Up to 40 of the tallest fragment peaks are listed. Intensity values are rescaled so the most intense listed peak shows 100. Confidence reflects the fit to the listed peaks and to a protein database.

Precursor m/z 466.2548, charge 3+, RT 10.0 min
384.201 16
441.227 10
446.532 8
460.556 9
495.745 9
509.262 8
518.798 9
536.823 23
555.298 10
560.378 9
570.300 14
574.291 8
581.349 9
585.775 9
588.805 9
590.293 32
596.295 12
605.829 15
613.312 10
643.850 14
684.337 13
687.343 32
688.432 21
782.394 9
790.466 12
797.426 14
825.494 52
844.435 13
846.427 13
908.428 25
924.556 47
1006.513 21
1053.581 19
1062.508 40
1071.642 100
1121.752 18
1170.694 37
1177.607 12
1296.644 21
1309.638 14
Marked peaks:
  384.20 internal FVH
  560.38 y5
  688.43 y6
  825.49 y7
  924.56 y8
  1071.64 y9
  1170.69 y10
Shortlist:
1) (pyro)-EDVFVHQTAIKK - possible, 40%
2) other - possible, 60%

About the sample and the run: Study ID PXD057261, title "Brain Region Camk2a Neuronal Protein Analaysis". The origin of the sample is Mus musculus. Experimental condition: extract: BONCAT-labelled protein enrichment (DBCO beads). Digest: trypsin. Measurements were performed with timsTOF Pro as the instrument.